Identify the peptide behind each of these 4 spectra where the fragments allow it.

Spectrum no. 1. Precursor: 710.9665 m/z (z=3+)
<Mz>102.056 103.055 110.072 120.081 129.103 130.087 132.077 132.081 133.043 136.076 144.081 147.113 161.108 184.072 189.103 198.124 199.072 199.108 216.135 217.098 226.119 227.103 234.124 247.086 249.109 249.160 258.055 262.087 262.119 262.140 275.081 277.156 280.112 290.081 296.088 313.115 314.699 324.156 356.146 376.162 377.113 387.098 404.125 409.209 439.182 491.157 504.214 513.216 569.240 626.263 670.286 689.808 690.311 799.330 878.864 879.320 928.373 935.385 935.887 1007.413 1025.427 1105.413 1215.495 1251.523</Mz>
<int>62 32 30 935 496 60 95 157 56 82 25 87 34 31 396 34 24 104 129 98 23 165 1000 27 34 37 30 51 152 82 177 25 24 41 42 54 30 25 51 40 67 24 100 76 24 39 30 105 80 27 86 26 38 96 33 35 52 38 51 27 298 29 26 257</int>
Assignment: [+57.0215]-GFNC[+57.0215]ESKPEPEETC[+57.0215]FDK (more likely than not, 70%)
Fragment matches:
102.056 → E immonium
120.081 → F immonium
129.103 → y1-H2O
130.087 → y1-NH3
133.043 → C(cam) immonium
147.113 → y1
198.124 → int. SK-H2O
199.108 → int. PE-CO
216.135 → int. SK
227.103 → int. PE
234.124 → a2
247.086 → int. NC[+57.0215]-CO
262.087 → int. TC[+57.0215]
262.119 → b2
262.140 → y2
275.081 → int. NC[+57.0215]
290.081 → int. C[+57.0215]E
324.156 → int. PEP
356.146 → int. EPE
376.162 → b3
377.113 → int. C[+57.0215]ES
404.125 → int. NC[+57.0215]E
409.209 → y3
491.157 → int. NC[+57.0215]ES
504.214 → y8-H2O++
513.216 → y8++
569.240 → y4
626.263 → y10++
670.286 → y5
690.311 → y11++
799.330 → y6
928.373 → y7
935.385 → b15++
935.887 → b15++ M+1
1007.413 → y8-H2O
1025.427 → y8
1251.523 → y10

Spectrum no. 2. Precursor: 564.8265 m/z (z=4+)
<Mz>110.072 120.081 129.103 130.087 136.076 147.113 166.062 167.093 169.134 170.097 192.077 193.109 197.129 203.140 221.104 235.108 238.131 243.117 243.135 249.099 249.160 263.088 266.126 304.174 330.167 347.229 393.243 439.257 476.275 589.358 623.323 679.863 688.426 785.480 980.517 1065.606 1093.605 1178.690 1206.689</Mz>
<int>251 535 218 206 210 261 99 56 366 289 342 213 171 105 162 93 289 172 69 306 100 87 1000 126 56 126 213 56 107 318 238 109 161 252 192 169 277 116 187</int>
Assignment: AH[+57.0215]PALEDLRQGLLPVLESLK (less likely, 20%) or [+57.0215]-AHPALEDLRQGLLPVLESLK (less likely, 20%)
Localization is not certain.
Fragment matches (first sequence):
110.072 → H immonium
129.103 → y1-H2O
130.087 → y1-NH3
147.113 → y1
169.134 → int. PV-CO
197.129 → int. PV
238.131 → a2
243.135 → int. LE
266.126 → b2
330.167 → int. LES
347.229 → y3
393.243 → y7++
439.257 → int. PVLE
476.275 → y4
589.358 → y5
623.323 → b11++
679.863 → b12++
688.426 → y6
785.480 → y7

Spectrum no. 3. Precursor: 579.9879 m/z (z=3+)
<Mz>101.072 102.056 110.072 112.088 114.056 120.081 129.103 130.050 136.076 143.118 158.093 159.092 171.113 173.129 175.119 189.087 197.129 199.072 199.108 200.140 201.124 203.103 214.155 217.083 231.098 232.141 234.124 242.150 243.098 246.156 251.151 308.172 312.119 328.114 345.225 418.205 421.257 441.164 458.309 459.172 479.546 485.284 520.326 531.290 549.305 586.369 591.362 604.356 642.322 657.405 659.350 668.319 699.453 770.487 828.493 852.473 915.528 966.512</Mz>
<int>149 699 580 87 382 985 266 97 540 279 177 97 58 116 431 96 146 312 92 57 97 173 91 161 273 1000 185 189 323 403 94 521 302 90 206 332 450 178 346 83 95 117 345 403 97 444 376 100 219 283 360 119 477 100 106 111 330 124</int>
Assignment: [+57.0215]-IHLVAFNNLQLADGR (more likely than not, 80%) or IH[+57.0215]LVAFNNLQLADGR (less likely, 5%)
Localization is not certain.
Fragment matches (first sequence):
101.072 → Q immonium
110.072 → H immonium
112.088 → R-NH3 immonium
120.081 → F immonium
143.118 → a1
158.093 → y1-NH3
171.113 → b1
175.119 → y1
214.155 → int. LQ-CO
232.141 → y2
242.150 → int. LQ
251.151 → int. HL
308.172 → b2
418.205 → y4
421.257 → b3
520.326 → b4
531.290 → y5
591.362 → b5
642.322 → y6-NH3
659.350 → y6
852.473 → b7
966.512 → b8

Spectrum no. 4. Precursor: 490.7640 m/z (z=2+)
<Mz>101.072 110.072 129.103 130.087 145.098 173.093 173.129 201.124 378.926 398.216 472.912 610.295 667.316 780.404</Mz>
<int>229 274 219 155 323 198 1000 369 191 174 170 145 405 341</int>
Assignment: TVIGPDGH[+57.0215]K (more likely than not, 70%)
Fragment matches:
110.072 → H immonium
129.103 → y1-H2O
130.087 → y1-NH3
173.129 → a2
201.124 → b2
398.216 → y3
610.295 → y5
667.316 → y6
780.404 → y7

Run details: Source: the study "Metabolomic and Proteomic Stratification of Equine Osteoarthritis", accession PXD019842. Biological source: Equus caballus. Digestion was done with trypsin. Measurements were performed with Q Exactive as the instrument.